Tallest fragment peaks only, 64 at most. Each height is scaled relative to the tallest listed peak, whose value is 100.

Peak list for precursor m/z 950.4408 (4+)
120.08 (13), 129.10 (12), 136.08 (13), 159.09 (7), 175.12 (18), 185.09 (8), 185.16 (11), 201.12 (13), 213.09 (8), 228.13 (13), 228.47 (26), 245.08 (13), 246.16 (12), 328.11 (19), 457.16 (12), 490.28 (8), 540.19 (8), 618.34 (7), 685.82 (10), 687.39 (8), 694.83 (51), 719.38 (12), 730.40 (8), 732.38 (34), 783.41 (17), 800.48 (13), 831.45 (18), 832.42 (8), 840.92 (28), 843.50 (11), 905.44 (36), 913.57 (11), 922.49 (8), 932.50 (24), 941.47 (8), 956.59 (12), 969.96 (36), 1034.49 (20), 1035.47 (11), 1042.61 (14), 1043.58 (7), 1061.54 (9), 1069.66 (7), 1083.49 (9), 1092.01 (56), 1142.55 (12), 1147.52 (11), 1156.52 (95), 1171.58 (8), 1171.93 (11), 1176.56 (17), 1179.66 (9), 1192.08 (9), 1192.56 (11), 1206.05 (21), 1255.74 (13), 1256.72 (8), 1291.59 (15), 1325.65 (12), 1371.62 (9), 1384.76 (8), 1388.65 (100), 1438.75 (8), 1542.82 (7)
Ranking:
1. RAFLQAILEHEEQDEEEDEVPDDETVNQMIAR (confidence 99%)
Modifications: none; Error: +0.4 ppm; Matched intensity: 74%; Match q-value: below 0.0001; Species: Homo sapiens; Order taken from the database: R1-A6, M29-I30
Interpreted peaks: y12 1388.65; b19^2 1156.52; b18^2 1092.01; y12^2 694.83; b15^2 905.44; b16^2 969.96; y6 732.38; b14^2 840.92; y8 932.50; b20^2 1206.05; b17^2 1034.49; internal PDD 328.11; y7 831.45; y1 175.12; b13^2 783.41; y10 1176.56; y11 1291.59; b9 1042.61; immonium F 120.08; internal DE 245.08; b7 800.48; internal TV 201.12; internal PDDE 457.16; b12^2 719.38; y2 246.16; b8 913.57; y12-H2O^2 685.82; y9 1061.54; b10 1179.66; b18-NH3^2 1083.49; y12-NH3 1371.62; b6 687.39; b14-NH3^2 832.42; internal PD 213.09; y4 490.28; internal PD-CO 185.09; y5 618.34

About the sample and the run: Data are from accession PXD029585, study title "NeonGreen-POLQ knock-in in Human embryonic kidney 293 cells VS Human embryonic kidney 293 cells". Organism(s): Homo sapiens. Recorded for this sample: strain: HEK-293T; material: nuclear extract; extract: mNeonGreen-Trap immunoprecipitation. Protease used: trypsin. Instrument: Orbitrap Exploris 480, HCD.